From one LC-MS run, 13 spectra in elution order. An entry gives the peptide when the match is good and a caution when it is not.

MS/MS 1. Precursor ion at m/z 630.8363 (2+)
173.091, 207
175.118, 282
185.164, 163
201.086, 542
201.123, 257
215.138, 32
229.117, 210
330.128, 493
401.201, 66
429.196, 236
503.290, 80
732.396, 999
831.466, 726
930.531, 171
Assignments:
175.118  y1 +R
503.290  y4 +SQL
732.396  y7 +TGA
831.466  y8 +V
930.531  y9 +V
201.086  b2 +AE
330.128  b3 +E
429.196  b4 +V
173.091  a2
401.201  a4
201.123  int(VT)
229.117  int(EV)
Candidate: AEEVVTGASQLR with an M+1 precursor
Match confidence: 99%
Other possibilities: none
PTMs: none; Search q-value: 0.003

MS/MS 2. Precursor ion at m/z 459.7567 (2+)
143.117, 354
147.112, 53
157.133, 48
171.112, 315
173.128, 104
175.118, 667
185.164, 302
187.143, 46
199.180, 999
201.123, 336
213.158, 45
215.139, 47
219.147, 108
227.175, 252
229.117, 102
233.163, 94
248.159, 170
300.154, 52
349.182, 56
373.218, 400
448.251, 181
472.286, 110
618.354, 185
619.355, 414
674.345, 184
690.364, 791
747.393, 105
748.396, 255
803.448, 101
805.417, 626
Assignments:
175.118  y1 +R
373.218  y3 +PT
472.286  y4 +V
619.355  y5 +F
748.396  y6 +E
805.417  y7 +G
171.112  b2 +LG
300.154  b3 +E
143.117  a2
Candidate: LGEFVPTR
Match confidence: 90%
Other possibilities: none
PTMs: none

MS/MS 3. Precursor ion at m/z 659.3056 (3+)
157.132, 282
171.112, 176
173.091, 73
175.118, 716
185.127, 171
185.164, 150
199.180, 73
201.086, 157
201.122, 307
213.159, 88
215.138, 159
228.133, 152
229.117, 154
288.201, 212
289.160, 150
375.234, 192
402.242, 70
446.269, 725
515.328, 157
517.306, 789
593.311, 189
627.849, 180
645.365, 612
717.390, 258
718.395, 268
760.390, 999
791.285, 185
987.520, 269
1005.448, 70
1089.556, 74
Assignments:
175.118  y1 +R
288.201  y2 +L
375.234  y3 +S
446.269  y4 +A
517.306  y5 +A
645.365  y6 +Q
760.390  y7 +D
201.086  b2 +AE
173.091  a2
157.132  int(IA-CO)
185.127  int(IA)
201.122  int(SL)
Candidate: AEN[Deamidated]EIAGAPTGGM[Oxidation]DQAASLR
Match confidence: 85%
Other possibilities: AENEIAGAPTGGM[Oxidation]DQAASLR with an M+1 precursor (confidence 5%)
PTMs: deamidation on N3 and oxidation on M13

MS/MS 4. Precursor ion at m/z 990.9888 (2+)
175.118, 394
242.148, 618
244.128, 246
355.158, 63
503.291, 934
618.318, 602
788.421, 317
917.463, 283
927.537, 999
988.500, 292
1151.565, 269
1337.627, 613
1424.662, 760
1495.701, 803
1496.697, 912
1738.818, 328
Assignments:
175.118  y1 +R
503.291  y4 +SQI
618.318  y5 +N[Deamidated]
788.421  y7 +GL
917.463  y8 +E
988.500  y9 +A
1151.565  y10 +Y
1337.627  y12 +GE
1424.662  y13 +S
1495.701  y14 +A
1738.818  y17 +SGV
242.148  b2 +LQ
244.128  int(SGV)
1496.697  y14 13C
Candidate: LQSGVASGEYAEGLN[Deamidated]SQIR with an M+1 precursor
Match confidence: 90%
Other possibilities: none
PTMs: deamidation on N15

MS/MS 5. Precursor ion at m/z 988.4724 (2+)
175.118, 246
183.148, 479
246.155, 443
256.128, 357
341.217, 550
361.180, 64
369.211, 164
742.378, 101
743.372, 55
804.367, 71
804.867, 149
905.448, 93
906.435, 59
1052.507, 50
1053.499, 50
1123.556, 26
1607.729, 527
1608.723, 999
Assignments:
175.118  y1 +R
246.155  y2 +A
361.180  y3 +N[Deamidated]
742.378  y7
905.448  y8 +Y
1052.507  y9 +F
1123.556  y10 +A
1607.729  y14
804.367  y14++
256.128  b3 +TGP
369.211  b4 +I
1053.499  b10-H2O
341.217  a4
1608.723  y14 13C
Candidate: TGPIPEEEAFYGPLNN[Deamidated]AR
Match confidence: 98%
Other possibilities: none
PTMs: deamidation on N16; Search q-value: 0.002

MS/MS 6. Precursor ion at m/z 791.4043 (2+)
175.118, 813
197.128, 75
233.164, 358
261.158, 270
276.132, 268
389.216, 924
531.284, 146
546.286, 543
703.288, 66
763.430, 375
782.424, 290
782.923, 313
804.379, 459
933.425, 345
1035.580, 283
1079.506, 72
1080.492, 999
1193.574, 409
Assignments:
175.118  y1 +R
546.286  y4 +EIQ[Deamidated]
804.379  y7 +GSN
933.425  y8 +E
1080.492  y9 +F
1193.574  y10 +I
261.158  b2 +IF
389.216  b3 +Q
233.164  a2
276.132  int(FQ)
Candidate: IFQIFEGSNEIQ[Deamidated]R
Match confidence: 65%
Other possibilities: IFQIFEGSN[Deamidated]EIQR (confidence 30%)

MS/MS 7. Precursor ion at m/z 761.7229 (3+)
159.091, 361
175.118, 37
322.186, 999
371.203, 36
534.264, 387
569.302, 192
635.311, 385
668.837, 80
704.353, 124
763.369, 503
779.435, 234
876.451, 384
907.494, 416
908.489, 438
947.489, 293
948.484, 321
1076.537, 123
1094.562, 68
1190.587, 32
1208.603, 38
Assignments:
175.118  y1 +R
322.186  y2 +F
534.264  y4 +PD
635.311  y5 +T
763.369  y6 +Q
876.451  y7 +I
947.489  y8 +A
1076.537  y9 +Q[Deamidated]
371.203  b3 +VDR
569.302  b5 +PT
779.435  b7 +PL
907.494  b8 +Q
668.837  b11++ +WNQ[Deamidated]
704.353  b12++ +A
159.091  imm. W
908.489  b8 13C
948.484  y8 13C
Candidate: VDRPTPLQWNQ[Deamidated]AIQTPDFR
Match confidence: 50%
Other possibilities: VDRPTPLQ[Deamidated]WNQAIQTPDFR (confidence 25%); VDRPTPLQWN[Deamidated]QAIQTPDFR (confidence 20%)

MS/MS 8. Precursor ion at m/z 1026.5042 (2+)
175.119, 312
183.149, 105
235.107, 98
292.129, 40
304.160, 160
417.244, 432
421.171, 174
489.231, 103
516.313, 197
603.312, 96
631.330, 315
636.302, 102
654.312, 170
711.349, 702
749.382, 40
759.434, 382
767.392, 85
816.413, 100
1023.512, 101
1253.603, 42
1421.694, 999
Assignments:
175.119  y1 +R
304.160  y2 +E
417.244  y3 +L
516.313  y4 +V
759.434  y6 +KD
1023.512  y8 +C[Trioxidation]L
1253.603  y10 +TE
1421.694  y12 +PA
711.349  y12++
816.413  y14++ +PI
235.107  b2 +YA
292.129  b3 +G
421.171  b4 +E
654.312  y11-NH3++
Candidate: YAGEPIPATEC[Trioxidation]LKDVLER
Match confidence: 85%
Other possibilities: something unlisted (confidence 15%)
PTMs: trioxidation on C11

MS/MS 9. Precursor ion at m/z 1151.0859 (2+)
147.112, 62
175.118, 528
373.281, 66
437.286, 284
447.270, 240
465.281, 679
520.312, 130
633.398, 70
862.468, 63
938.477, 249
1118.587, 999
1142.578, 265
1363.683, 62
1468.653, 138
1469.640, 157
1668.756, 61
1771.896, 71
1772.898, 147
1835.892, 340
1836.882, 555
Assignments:
147.112  y1 +K
373.281  y3 +LI
520.312  y4 +M[Oxidation]
633.398  y5 +I
862.468  y7 +ND
1363.683  y12
1836.882  y16
465.281  b4
938.477  b8
1668.756  b15
447.270  b4-H2O
437.286  a4
1142.578  precursor-NH3++
Candidate: IITHPNFN[Deamidated]GN[Deamidated]TLDNDIM[Oxidation]LIK
Match confidence: 70%
Other possibilities: IITHPN[Deamidated]FNGNTLDNDIM[Oxidation]LIK with an M+1 precursor (confidence 5%); IITHPNFN[Deamidated]GNTLDN[Deamidated]DIM[Oxidation]LIK (confidence 5%); something unlisted (confidence 20%)

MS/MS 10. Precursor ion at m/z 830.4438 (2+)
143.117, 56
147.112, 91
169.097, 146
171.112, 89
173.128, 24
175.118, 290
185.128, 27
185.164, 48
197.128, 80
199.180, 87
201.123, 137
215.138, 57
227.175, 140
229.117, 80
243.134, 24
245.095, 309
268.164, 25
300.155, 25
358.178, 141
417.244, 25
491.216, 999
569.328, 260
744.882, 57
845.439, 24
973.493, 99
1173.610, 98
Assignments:
147.112  y1 +K
417.244  y4 +AAQ
845.439  y8
973.493  y9 +Q
1173.610  y11 +TV
744.882  y14++ +PAF
171.112  b2 +GI
268.164  b3 +P
143.117  a2
Candidate: GIPAFTVQEAVEAAQK with an M+1 precursor
Match confidence: 90%
Other possibilities: none
PTMs: none; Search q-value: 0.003

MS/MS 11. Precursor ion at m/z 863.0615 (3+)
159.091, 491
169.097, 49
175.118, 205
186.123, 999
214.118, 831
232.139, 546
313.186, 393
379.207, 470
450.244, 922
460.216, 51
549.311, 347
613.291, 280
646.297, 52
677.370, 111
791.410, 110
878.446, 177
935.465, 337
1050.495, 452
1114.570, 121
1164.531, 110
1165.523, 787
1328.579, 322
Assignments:
175.118  y1 +R
232.139  y2 +G
379.207  y3 +F
450.244  y4 +A
549.311  y5 +V
677.370  y6 +Q
791.410  y7 +N
878.446  y8 +S
935.465  y9 +G
1050.495  y10 +N[Deamidated]
1165.523  y11 +D
1328.579  y12 +Y
214.118  b2 +NV
313.186  b3 +V
613.291  b6 +DGQ
186.123  a2
460.216  int(PFTN)
646.297  int(PFTNW)
159.091  imm. W
Candidate: NVVDGQPFTNWYDN[Deamidated]GSNQVAFGR with an M+1 precursor
Match confidence: 85%
Other possibilities: something unlisted (confidence 15%)
PTMs: deamidation on N14

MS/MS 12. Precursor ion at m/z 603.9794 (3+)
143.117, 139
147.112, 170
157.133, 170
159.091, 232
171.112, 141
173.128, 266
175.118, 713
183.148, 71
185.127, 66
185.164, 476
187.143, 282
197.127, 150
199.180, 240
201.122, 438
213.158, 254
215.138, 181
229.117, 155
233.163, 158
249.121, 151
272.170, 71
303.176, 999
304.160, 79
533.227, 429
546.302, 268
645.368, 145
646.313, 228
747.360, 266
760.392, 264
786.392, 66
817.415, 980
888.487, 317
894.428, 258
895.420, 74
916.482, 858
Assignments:
175.118  y1 +R
303.176  y2 +Q
533.227  y4 +N[Deamidated]D
646.313  y5 +L
747.360  y6 +T
894.428  y7 +F
546.302  b4
645.368  b5 +V
760.392  b6 +D
817.415  b7 +G
916.482  b8 +V
888.487  a8
185.164  int(IV-CO)
187.143  int(TL-CO)
197.127  int(TL-H2O)
201.122  int(LN[Deamidated]-CO)
213.158  int(IV)
215.138  int(TL)
229.117  int(LN[Deamidated])
249.121  int(FT)
Candidate: RFEIVDGVFTLN[Deamidated]DQR
Match confidence: 60%
Other possibilities: RFEIVDGVFTLNDQ[Deamidated]R (confidence 40%)

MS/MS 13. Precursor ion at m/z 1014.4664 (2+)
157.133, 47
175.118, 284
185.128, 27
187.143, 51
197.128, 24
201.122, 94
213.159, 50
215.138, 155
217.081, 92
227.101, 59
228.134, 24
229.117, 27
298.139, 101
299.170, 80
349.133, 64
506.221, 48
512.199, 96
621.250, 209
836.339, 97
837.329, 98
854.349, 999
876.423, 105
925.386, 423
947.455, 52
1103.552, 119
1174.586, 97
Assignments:
349.133  y3 +DTN
512.199  y4 +Y
854.349  y8
925.386  y9 +A
185.128  b2 +AI
299.170  b3 +N
947.455  b9
1103.552  b11 +GV
1174.586  b12 +A
217.081  y2-NH3
836.339  y8-H2O
837.329  y8-NH3
157.133  a2
227.101  int(PE)
228.134  int(IN)
298.139  int(PEA)
506.221  int(PGTSY)
621.250  int(PGTSYD)
Candidate: AINPEAGFFGVAPGTSYDTN
Match confidence: 90%
Other possibilities: none
PTMs: none

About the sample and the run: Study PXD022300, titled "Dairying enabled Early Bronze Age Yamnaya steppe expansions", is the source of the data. Calculus decalcified in EDTA; proteins digested with trypsin by filter-aided sample preparation or SP3; C18 StageTip cleanup; nanoLC-MS/MS on a C18 HSS T3 column, data-dependent HCD on a Q Exactive HF or a Q Exactive. The sample: organism: Homo sapiens; material: dental calculus (ancient). Proteolysis was carried out with trypsin. Instrument used: Q Exactive HF.